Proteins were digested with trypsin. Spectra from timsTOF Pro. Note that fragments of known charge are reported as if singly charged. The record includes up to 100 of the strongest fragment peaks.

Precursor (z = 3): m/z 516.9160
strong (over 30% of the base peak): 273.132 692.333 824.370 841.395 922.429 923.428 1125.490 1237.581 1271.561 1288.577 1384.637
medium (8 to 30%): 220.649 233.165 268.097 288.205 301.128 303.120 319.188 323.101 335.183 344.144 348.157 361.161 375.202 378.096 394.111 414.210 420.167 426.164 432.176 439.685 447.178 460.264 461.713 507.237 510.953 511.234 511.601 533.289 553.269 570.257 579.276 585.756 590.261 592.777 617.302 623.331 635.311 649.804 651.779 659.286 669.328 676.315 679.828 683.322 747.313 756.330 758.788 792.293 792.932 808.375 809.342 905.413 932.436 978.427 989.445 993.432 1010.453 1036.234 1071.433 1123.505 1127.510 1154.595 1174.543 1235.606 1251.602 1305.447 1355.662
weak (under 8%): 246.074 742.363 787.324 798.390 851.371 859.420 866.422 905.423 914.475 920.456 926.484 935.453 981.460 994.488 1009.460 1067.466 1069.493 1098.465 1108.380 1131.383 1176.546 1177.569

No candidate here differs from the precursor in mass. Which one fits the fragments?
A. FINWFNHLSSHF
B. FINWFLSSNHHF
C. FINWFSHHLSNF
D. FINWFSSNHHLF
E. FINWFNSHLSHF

It's C: FINWFSHHLSNF. b and y ions matched to peaks: 5 for A, 5 for B, 9 for C, 5 for D and 5 for E.

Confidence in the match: 99%
Fragment assignments: 233.165 = a2 | 375.202 = b3 | 414.210 = internal INW | 511.234 = parent-NH3^3 | 617.302 = y5 | 635.311 = b10^2 | 683.322 = b11-H2O^2 | 692.333 = b11^2 | 824.370 = y7-NH3 | 841.395 = y7 | 932.436 = b7 | 1069.493 = b8 | 1174.543 = y9 | 1251.602 = b10-H2O | 1271.561 = y10-NH3 | 1288.577 = y10 | 1384.637 = y11-NH3